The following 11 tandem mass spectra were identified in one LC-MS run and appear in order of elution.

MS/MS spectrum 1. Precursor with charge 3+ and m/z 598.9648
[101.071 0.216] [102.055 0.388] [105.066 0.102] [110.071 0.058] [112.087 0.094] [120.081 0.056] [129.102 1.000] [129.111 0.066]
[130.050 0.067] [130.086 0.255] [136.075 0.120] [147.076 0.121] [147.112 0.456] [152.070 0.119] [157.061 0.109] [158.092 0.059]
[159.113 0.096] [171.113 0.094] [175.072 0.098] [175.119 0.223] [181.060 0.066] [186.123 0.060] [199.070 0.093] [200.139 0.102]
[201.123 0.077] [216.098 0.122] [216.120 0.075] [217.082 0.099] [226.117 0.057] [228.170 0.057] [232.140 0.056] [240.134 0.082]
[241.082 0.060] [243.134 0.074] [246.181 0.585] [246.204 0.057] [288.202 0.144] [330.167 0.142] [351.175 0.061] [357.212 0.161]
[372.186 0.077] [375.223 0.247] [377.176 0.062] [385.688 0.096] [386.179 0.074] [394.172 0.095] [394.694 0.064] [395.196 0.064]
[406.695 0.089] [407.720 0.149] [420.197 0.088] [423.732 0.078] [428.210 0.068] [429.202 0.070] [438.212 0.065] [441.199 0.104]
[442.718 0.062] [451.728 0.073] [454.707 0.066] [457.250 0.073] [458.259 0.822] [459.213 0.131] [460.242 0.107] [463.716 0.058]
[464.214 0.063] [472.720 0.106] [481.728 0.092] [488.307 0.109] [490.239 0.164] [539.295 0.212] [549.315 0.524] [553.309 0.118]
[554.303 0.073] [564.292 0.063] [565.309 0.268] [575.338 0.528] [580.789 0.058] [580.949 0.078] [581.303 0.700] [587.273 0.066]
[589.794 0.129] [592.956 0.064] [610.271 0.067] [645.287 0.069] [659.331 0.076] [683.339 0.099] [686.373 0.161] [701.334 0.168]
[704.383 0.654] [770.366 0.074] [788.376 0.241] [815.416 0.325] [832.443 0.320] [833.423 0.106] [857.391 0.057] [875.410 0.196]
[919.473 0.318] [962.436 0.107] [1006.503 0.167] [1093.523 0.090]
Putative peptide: KAKDEESSSQESLEVK selected as M+1 (confidence 99%)
Matched intensity: 58%; Bonds covered: 11 of 15; Protein match: Nuclear cap-binding protein subunit 1 (AXG93_620s1100, A0A176VS48)
Fragment assignments: immonium Q 101.071, immonium E 102.055, y_1-H2O 129.102, y_1-NH3 130.086, internal SS-CO 147.076, y_1 147.112, internal SS-H2O 157.061, internal SS 175.072, internal ES-H2O 199.070, b_2 200.139, internal SL 201.123, internal SQ 216.098, internal ES 217.082, y_2-H2O 228.170, internal LE 243.134, y_2 246.181, internal ESL 330.167, b_6++ 351.175, y_3-H2O 357.212, y_3 375.223, b_7-H2O++ 385.688, b_7-NH3++ 386.179, b_7++ 394.694, b_7++ isotope 395.196, y_7-H2O++ 407.720, b_8-H2O++ 429.202, b_8++ 438.212, y_8-NH3++ 451.728, y_8++ 460.242, b_9-H2O++ 472.720, b_9++ 481.728, y_4 488.307, y_5 575.338, precursor-NH3+++ 592.956, b_11++ 610.271, b_6-H2O 683.339, y_6-H2O 686.373, y_6 704.383, b_7-H2O 770.366, b_7 788.376, y_7-NH3 815.416, y_7 832.443, b_8-H2O 857.391, b_8 875.410, y_8 919.473, b_9 962.436, y_9 1006.503, y_10 1093.523

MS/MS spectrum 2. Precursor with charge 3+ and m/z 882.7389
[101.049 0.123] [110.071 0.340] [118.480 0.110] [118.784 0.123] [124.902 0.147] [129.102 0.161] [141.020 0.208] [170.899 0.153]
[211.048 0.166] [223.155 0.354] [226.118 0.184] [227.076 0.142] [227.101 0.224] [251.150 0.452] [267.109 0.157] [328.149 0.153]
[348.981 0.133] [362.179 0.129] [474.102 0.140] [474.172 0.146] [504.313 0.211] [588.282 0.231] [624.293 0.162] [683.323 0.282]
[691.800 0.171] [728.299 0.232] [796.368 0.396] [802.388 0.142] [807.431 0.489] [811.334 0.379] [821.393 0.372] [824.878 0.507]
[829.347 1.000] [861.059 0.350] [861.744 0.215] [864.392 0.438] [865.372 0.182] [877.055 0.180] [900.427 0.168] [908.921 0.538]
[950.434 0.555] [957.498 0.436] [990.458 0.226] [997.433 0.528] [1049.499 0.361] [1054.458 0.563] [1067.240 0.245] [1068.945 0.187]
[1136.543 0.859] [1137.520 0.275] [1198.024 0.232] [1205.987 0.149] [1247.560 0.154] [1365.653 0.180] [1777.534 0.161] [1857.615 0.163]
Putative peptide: HIEM[Oxidation]SNTPAGPETQSVESDDTQKK selected as M+1 (confidence 90%)
Matched intensity: 63%; Bonds covered: 11 of 23; Protein match: MLO-like protein (MLO, A0AAF6B1Z0)
Fragment assignments: immonium H 110.071, y_1-H2O 129.102, a_2 223.155, internal PAG 226.118, internal PE 227.101, b_2 251.150, internal PET 328.149, b_3-H2O 362.179, y_4 504.313, y_11-NH3++ 624.293, y_12++ 683.323, b_6 728.299, y_14++ 796.368, b_7-H2O 811.334, y_7 821.393, y_15++ 824.878, b_7 829.347, y_17-NH3++ 900.427, y_17++ 908.921, y_8 950.434, b_10-CH4SO 990.458, b_9 997.433, y_9 1049.499, b_10 1054.458, y_10 1136.543, y_22++ 1198.024, y_11-NH3 1247.560, y_12 1365.653

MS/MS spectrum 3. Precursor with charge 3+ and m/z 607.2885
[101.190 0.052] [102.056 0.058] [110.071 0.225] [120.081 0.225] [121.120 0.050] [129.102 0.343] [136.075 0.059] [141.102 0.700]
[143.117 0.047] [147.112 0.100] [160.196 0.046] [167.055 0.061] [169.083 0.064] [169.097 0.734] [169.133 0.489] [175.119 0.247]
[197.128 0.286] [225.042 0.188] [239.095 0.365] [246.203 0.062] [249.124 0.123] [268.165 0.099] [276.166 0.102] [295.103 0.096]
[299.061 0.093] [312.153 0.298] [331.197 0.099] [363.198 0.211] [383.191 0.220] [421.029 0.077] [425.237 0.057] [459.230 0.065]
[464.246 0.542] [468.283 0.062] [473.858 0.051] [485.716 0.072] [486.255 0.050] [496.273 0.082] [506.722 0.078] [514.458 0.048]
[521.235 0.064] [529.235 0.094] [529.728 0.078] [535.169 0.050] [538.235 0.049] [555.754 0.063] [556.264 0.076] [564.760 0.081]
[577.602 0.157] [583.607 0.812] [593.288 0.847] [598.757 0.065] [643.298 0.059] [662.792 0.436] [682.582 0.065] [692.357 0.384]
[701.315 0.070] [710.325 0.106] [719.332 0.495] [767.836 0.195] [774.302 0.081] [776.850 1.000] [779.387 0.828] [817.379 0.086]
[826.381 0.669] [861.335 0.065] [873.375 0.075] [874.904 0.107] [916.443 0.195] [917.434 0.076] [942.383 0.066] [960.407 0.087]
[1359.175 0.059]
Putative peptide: APVDIKEC[Trioxidation]HSVETSTR (confidence 85%)
Precursor mass error: +1.0 ppm; Matched intensity: 73%; Bonds covered: 13 of 15
Fragment assignments: immonium E 102.056, immonium H 110.071, a_2 141.102, b_2 169.097, internal PV-CO 169.133, y_1 175.119, internal PV 197.128, b_3 268.165, y_2 276.166, internal PVD 312.153, y_3 363.198, b_4 383.191, internal PVDI 425.237, y_4 464.246, a_5 468.283, internal DIKE 486.255, b_5 496.273, b_9++ 521.235, y_15+++ 583.607, y_5 593.288, y_11++ 662.792, y_6 692.357, y_12-H2O++ 710.325, y_12++ 719.332, y_13-H2O++ 767.836, y_13++ 776.850, y_7 779.387, y_14-H2O++ 817.379, y_14++ 826.381, y_15++ 874.904, y_8 916.443

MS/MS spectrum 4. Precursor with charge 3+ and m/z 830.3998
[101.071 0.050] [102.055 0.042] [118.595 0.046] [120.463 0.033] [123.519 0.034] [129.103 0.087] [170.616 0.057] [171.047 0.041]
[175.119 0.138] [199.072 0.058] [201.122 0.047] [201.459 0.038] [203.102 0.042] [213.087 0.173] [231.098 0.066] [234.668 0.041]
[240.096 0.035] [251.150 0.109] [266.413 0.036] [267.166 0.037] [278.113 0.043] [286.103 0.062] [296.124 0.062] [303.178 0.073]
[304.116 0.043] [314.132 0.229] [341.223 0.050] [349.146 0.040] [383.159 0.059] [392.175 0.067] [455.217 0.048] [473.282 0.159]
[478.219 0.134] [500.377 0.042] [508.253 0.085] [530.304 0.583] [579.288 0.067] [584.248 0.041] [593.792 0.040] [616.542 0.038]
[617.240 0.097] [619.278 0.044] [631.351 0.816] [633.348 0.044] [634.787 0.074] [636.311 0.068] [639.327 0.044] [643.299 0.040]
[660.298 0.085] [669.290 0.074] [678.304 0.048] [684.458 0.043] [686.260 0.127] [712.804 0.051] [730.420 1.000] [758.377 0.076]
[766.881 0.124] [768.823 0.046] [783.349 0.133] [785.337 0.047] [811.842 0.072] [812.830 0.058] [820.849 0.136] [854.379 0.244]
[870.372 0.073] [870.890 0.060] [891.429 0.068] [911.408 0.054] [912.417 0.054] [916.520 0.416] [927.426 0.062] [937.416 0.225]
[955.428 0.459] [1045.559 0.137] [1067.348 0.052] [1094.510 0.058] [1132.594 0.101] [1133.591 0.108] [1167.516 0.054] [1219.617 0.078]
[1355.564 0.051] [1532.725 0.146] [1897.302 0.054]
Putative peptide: LHEQAGM[Oxidation]ATPDTSSESVVTGGLQR selected as M+2 (confidence 99%)
Matched intensity: 74%; Bonds covered: 18 of 23; Protein match: Class III HD-Zip protein (Mp_1g24140, A0AAF6ATQ5)
Fragment assignments: immonium Q 101.071, immonium E 102.055, y_1 175.119, internal VT 201.122, internal PD 213.087, b_2 251.150, internal DTS-H2O 286.103, internal TPD-H2O 296.124, y_2 303.178, internal DTS 304.116, internal TPD 314.132, b_7++ 392.175, y_4 473.282, b_9++ 478.219, b_4 508.253, y_5 530.304, b_5 579.288, internal PDTSSE 617.240, b_6-NH3 619.278, y_6 631.351, b_12++ 634.787, b_6 636.311, b_13-H2O++ 669.290, b_13++ 678.304, b_14-H2O++ 712.804, y_7 730.420, y_15++ 766.881, b_7 783.349, b_16-H2O++ 820.849, b_8 854.379, b_17-H2O++ 870.372, b_9-CH4SO 891.429, y_9 916.520, b_9-H2O 937.416, b_9 955.428, y_10 1045.559, y_11 1132.594, y_11 isotope 1133.591, b_11 1167.516, y_12 1219.617

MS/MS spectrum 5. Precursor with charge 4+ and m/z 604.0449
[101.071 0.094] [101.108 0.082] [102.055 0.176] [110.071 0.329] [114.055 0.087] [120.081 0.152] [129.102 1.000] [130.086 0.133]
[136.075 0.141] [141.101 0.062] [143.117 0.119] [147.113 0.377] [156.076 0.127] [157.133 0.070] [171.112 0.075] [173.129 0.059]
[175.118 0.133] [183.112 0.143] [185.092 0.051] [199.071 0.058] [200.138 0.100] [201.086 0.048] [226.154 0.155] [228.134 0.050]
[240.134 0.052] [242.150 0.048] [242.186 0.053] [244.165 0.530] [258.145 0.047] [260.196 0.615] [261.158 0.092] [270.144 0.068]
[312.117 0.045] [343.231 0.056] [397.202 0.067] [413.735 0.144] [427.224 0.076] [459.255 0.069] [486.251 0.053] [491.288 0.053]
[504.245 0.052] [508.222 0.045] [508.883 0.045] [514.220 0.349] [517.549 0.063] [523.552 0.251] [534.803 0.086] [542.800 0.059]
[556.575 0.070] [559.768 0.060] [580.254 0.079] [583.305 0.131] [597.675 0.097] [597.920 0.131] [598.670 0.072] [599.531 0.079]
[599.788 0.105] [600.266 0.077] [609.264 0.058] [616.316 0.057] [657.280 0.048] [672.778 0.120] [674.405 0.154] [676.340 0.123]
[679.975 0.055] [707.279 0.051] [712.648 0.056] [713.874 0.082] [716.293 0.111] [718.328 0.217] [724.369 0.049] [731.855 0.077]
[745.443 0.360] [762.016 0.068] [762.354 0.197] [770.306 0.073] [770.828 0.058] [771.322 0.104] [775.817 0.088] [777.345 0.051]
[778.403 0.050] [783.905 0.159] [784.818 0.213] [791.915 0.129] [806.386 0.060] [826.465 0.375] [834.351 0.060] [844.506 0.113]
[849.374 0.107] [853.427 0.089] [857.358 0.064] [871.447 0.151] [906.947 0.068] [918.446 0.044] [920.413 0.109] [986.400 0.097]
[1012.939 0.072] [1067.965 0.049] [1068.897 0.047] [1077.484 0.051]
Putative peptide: KPSDGN[Deamidated]GEAEKDDSHVASVLDLK selected as M+1 (confidence 90%)
Matched intensity: 51%; Bonds covered: 15 of 22
Fragment assignments: a_1 101.108, immonium E 102.055, immonium H 110.071, y_1-H2O 129.102, y_1-NH3 130.086, y_1 147.113, b_2 226.154, internal VAS-H2O 240.134, y_2-H2O 242.186, internal VAS 258.145, y_2 260.196, y_9++ 491.288, b_15+++ 523.552, y_10++ 534.803, b_16+++ 556.575, b_17+++ 580.254, y_11-H2O++ 583.305, precursor-NH3++++ 599.531, b_6 600.266, b_18+++ 609.264, b_7 657.280, b_13++ 672.778, y_6 674.405, b_20+++ 679.975, b_14-H2O++ 707.279, y_13++ 713.874, b_14++ 716.293, b_21+++ 718.328, y_7 745.443, y_22+++ 762.016, y_22+++ isotope 762.354, b_15-H2O++ 775.817, y_14++ 778.403, b_15++ 784.818, b_16++ 834.351, y_8 844.506, b_9 857.358, y_17++ 906.947, b_10 986.400, b_21-H2O++ 1067.965

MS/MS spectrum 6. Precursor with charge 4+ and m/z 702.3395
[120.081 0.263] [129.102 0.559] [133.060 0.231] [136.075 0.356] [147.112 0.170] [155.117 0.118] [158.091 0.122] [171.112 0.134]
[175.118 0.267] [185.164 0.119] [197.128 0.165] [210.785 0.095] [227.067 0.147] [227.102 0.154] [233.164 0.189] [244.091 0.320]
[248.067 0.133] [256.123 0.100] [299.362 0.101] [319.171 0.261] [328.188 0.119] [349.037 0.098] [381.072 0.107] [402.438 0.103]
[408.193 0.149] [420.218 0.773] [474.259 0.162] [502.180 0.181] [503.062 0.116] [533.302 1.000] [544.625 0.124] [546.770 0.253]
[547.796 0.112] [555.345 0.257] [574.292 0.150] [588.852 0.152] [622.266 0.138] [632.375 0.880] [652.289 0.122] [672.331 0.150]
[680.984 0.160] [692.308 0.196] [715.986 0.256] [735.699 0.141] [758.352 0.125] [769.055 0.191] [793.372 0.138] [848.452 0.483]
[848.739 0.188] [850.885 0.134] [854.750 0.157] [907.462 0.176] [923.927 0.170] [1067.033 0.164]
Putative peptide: DQEEVKESDDGRKPESC[Carbamidomethyl]LAVLTGSR selected as M+1 (confidence 90%)
Matched intensity: 39%; Bonds covered: 9 of 24
Fragment assignments: y_1-NH3 158.091, y_1 175.118, b_2-NH3 227.067, b_2 244.091, y_3 319.171, y_4 420.218, b_4 502.180, y_5 533.302, y_6 632.375, y_20+++ 735.699, b_20+++ 758.352, b_23+++ 848.739, y_23+++ 854.750

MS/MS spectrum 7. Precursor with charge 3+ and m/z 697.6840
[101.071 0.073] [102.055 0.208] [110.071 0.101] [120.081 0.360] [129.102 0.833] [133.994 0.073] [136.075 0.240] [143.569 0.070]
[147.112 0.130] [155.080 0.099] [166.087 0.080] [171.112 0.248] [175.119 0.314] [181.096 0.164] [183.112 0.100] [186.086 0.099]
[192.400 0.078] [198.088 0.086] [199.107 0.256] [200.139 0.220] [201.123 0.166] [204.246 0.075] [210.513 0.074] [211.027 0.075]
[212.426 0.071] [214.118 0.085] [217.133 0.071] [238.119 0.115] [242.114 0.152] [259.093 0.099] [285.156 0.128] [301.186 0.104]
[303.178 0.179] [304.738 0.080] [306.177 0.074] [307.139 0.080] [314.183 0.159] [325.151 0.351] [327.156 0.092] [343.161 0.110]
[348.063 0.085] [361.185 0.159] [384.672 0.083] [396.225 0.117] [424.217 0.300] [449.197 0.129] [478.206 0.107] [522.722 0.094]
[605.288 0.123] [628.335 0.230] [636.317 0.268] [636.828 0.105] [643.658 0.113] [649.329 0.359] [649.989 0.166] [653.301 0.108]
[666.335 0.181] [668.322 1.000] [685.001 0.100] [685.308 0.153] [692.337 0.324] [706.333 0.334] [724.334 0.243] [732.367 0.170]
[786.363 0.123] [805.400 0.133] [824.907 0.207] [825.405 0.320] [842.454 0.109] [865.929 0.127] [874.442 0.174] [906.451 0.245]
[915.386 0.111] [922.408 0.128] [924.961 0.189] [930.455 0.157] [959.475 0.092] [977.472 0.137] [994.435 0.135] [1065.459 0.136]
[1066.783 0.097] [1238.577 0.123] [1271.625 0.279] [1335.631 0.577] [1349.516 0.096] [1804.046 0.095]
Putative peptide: SGPTVNAKPPFSSQLM[Oxidation]EQR selected as M+1 (confidence 99%)
Matched intensity: 44%; Bonds covered: 10 of 18; Protein match: Dymeclin (AXG93_786s1000, A0A176WKD3)
Fragment assignments: immonium Q 101.071, immonium E 102.055, immonium F 120.081, y_1 175.119, a_3 214.118, b_3 242.114, internal VNA 285.156, y_2 303.178, internal NAK 314.183, b_4-H2O 325.151, b_4 343.161, b_5-H2O 424.217, y_5-CH4SO 628.335, y_11-CH4SO++ 636.317, y_17+++ 649.329, y_11++ 668.322, y_5 692.337, y_12++ 732.367, y_14++ 824.907, y_14++ isotope 825.405, y_15-NH3++ 865.929, y_15++ 874.442, y_16++ 924.961, y_8-CH4SO 930.455, y_10 1238.577, y_11 1335.631

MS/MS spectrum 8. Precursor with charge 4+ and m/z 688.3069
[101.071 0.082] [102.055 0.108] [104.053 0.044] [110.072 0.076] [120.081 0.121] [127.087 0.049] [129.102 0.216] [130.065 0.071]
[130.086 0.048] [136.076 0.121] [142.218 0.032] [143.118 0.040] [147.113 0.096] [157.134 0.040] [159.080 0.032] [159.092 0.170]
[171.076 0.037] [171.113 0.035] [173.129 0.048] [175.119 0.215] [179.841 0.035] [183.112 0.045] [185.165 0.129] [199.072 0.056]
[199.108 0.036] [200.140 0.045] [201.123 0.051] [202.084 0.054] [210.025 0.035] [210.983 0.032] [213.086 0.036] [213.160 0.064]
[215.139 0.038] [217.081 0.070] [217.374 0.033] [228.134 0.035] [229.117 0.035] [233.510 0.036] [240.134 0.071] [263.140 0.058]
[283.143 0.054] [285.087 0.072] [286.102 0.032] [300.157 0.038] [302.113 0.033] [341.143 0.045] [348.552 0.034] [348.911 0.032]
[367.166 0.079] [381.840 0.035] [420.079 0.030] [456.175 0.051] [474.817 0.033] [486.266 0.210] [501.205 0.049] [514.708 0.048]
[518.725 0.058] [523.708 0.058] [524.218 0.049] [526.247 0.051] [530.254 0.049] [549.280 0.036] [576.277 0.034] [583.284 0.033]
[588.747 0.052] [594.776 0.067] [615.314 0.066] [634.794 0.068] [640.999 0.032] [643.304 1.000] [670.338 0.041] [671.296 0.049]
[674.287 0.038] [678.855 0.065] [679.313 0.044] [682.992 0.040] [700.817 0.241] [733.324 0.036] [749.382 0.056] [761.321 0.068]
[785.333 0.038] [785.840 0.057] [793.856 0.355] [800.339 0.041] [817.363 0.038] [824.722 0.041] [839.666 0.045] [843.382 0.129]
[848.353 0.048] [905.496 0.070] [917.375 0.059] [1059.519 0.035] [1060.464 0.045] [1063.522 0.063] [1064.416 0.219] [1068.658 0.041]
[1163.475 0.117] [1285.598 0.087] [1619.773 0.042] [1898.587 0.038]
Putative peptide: GDDRGPYSSEVWDPENDSKEPVDR selected as M+1 (confidence 99%)
Matched intensity: 51%; Bonds covered: 12 of 23
Fragment assignments: immonium E 102.055, immonium Y 136.076, immonium W 159.092, y_1 175.119, internal SE-H2O 199.072, internal EV-CO 201.123, internal DP 213.086, internal SE 217.081, internal EV 229.117, internal WD 302.113, internal PEN 341.143, internal DPEN 456.175, y_4 486.266, b_5 501.205, b_10-H2O++ 523.708, y_9++ 530.254, y_10++ 594.776, y_5 615.314, y_11-NH3++ 634.794, y_11++ 643.304, internal PENDSK 671.296, y_12++ 700.817, a_7 733.324, b_7 761.321, y_13++ 793.856, y_14++ 843.382, b_8 848.353, b_9-H2O 917.375, b_10 1064.416, y_11 1285.598

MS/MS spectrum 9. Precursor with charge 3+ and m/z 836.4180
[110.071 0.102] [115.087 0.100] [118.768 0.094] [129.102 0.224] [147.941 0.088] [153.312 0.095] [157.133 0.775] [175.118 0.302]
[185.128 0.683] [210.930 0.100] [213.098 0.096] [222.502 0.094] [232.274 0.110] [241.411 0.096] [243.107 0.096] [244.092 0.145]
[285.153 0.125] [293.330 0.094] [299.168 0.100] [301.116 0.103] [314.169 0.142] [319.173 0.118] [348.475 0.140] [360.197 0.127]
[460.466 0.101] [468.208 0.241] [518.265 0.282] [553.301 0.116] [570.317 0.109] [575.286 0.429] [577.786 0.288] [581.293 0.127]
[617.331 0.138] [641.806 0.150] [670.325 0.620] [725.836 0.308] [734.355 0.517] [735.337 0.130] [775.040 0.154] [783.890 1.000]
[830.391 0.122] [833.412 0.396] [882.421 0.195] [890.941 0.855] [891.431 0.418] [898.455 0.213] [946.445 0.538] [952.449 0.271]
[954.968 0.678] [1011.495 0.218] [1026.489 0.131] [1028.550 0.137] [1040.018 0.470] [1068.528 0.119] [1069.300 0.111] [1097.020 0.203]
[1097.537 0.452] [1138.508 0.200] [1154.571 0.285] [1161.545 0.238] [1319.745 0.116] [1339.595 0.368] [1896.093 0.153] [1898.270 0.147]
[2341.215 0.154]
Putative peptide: ALENGLQDVVQGQGAQGSHVAQGSR selected as M+1 (confidence 98%)
Matched intensity: 70%; Bonds covered: 19 of 24; Protein match: RBR-type E3 ubiquitin transferase (AXG93_1629s1090, A0A176WF16)
Fragment assignments: immonium H 110.071, a_2 157.133, y_1 175.118, b_2 185.128, internal GQG 243.107, internal EN 244.092, internal NGL 285.153, internal GLQ 299.168, internal ENG 301.116, b_3 314.169, y_3 319.173, b_5-NH3 468.208, y_5 518.265, y_12++ 577.786, b_6-NH3 581.293, y_6 617.331, y_13++ 641.806, y_14++ 670.325, y_15-NH3++ 725.836, y_15++ 734.355, y_16++ 783.890, y_17++ 833.412, y_18-NH3++ 882.421, y_18++ 890.941, y_9 898.455, y_19-NH3++ 946.445, y_19++ 954.968, y_20++ 1011.495, y_10 1026.489, y_21++ 1040.018, y_22++ 1097.020, y_11 1097.537, y_12 1154.571, y_23++ 1161.545

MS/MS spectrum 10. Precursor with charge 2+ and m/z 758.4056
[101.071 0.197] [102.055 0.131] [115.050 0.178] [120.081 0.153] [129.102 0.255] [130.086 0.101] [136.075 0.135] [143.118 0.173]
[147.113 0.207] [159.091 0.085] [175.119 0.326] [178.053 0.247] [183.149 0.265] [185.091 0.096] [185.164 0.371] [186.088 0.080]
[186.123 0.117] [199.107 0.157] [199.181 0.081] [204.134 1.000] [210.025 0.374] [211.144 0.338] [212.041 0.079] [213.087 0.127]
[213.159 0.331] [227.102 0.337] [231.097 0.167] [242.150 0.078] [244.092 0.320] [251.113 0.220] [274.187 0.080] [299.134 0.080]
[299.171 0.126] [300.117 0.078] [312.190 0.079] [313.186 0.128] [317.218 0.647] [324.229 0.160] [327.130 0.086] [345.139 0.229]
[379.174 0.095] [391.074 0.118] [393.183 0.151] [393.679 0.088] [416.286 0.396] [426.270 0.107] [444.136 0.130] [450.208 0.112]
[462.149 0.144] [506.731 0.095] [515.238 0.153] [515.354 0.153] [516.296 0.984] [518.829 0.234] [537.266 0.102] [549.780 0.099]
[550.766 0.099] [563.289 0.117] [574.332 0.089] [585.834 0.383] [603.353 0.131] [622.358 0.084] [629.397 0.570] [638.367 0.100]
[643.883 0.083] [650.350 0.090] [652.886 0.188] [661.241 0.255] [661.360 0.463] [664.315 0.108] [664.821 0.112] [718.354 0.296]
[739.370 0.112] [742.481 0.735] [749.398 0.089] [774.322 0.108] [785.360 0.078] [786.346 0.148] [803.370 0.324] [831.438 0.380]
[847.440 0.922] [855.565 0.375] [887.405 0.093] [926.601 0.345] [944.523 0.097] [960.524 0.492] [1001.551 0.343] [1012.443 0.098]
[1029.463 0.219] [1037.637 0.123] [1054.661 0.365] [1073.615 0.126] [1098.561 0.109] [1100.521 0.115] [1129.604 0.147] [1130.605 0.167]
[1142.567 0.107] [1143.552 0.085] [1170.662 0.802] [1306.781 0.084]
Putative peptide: GGETPLLWSNSVVR selected as M+1 (confidence 99%)
Matched intensity: 23%; Bonds covered: 10 of 13
Fragment assignments: immonium E 102.055, b_2 115.050, immonium W 159.091, y_1 175.119, b_3 244.092, y_2 274.187, internal TPL 312.190, internal PLL 324.229, b_4-H2O 327.130, b_4 345.139, b_6-H2O 537.266, y_5 574.332, y_10++ 585.834, b_7-H2O 650.350, y_6 661.360, y_7 847.440, y_8 960.524, y_9 1073.615, y_10 1170.662

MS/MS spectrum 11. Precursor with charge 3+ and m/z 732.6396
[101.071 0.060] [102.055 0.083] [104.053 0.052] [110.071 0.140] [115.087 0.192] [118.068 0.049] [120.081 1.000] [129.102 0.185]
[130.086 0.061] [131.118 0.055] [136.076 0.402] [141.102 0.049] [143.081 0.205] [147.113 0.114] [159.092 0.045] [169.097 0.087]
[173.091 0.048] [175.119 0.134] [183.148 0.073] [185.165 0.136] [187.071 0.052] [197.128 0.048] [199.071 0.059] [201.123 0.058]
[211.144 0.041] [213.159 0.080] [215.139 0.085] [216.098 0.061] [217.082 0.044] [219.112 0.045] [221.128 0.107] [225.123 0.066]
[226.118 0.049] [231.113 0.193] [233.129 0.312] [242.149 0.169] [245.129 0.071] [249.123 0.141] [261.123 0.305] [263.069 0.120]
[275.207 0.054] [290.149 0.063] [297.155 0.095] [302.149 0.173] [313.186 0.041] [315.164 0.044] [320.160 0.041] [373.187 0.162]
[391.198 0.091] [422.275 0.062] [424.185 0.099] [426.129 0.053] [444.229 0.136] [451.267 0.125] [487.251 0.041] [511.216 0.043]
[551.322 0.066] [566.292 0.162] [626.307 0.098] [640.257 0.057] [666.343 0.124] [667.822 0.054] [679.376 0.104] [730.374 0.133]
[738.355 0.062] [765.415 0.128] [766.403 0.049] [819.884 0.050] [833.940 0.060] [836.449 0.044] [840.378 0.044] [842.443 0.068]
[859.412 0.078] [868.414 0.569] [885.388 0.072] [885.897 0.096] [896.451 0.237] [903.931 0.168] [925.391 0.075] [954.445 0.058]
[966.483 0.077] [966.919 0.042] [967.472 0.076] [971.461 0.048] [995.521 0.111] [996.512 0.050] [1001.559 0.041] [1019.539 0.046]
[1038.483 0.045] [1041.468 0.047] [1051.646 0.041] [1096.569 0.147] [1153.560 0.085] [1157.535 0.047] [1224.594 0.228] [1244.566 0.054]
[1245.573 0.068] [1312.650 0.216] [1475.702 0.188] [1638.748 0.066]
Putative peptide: M[Oxidation]DYSWDHSADEYIDLYR selected as M+1 (confidence 95%)
Matched intensity: 18%; Bonds covered: 9 of 16
Fragment assignments: immonium E 102.055, immonium M 104.053, immonium H 110.071, immonium Y 136.076, immonium W 159.092, y_1 175.119, b_2-CH4SO 199.071, b_2 263.069, b_3 426.129, y_3 451.267, y_4 566.292, y_5 679.376, y_6 842.443, y_14++ 885.388, y_14++ isotope 885.897, y_7-NH3 954.445, y_15++ 966.919, y_9 1157.535, y_10 1244.566, y_10 isotope 1245.573

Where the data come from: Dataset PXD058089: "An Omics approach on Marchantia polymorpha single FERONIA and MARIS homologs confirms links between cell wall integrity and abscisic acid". The origin of the sample is Marchantia polymorpha. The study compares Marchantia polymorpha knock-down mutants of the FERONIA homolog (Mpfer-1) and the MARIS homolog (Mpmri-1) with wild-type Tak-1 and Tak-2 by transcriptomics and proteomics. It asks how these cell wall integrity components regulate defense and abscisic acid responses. Sample details: run type: fraction series; material: thallus with rhizoids; pooled conditions: Tak-1, Tak-2, Mpfer-1, Mpmri-1; extract: strong cation exchange fractionation; fraction: SCX fraction 7. Protein cleavage by trypsin. MS/MS on Q Exactive Plus, fragmentation by HCD.